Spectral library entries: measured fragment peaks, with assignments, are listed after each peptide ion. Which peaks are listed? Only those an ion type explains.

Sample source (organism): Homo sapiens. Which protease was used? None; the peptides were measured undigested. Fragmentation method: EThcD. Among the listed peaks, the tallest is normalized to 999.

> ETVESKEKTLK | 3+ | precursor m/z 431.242
201.124 183 int TV
312.156 173 b3-H2O
417.258 130 y7²⁺
425.239 939 precursor-H2O³⁺
459.209 129 b4
473.322 287 z4
476.237 200 c4
481.781 158 y8²⁺
563.267 392 c5
573.830 154 z10²⁺
581.822 400 c10²⁺
602.363 203 z5
691.364 369 c6
730.462 383 z6
817.494 501 z7
818.495 634 z7+H
820.402 999 c7
833.518 438 y7
946.536 426 z8
948.513 496 c8
962.554 133 y8
1049.544 322 c9
1146.641 104 z10
1147.656 266 z10+H
Estimated probability: 99%

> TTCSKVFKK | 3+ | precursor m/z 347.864
129.101 80 y1-H2O
130.086 207 y1-NH3
175.108 188 a2
203.103 281 b2
259.191 142 z2
275.209 167 y2
341.856 246 precursor-H2O³⁺
406.259 380 z3
410.170 197 c4
420.244 242 y7²⁺
456.760 215 c8²⁺
470.771 246 y8²⁺
538.270 236 c5
633.421 295 z5
637.337 582 c6
649.439 211 y5
736.469 400 y6
784.407 999 c7
839.494 217 y7
912.501 515 c8
Estimated probability: 99%

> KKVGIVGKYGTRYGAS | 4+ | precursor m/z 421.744
129.103 386 b2²⁺
274.228 301 c2
373.296 478 c3
414.296 804 c8²⁺
417.492 239 precursor-NH3⁴⁺
430.318 725 c4
495.833 509 c9²⁺
508.979 283 c14³⁺
522.259 197 z10²⁺
524.338 908 c10²⁺
530.270 207 y10²⁺
532.654 248 c15³⁺
537.261 433 z5
571.795 498 z11²⁺
574.863 999 c11²⁺
628.341 357 z12²⁺
628.838 407 z12²⁺+i
638.305 758 z6
642.476 319 c6
652.917 239 c12²⁺
656.849 199 z13²⁺
695.320 713 z7
696.335 232 z7+H
699.496 605 c7
706.383 908 z14²⁺
734.443 343 c13²⁺
858.386 777 z8
859.402 427 z8+H
987.499 177 z9+H
1143.587 206 z11+H
1256.671 238 z12+H
1412.764 226 z14+H
Estimated probability: 99%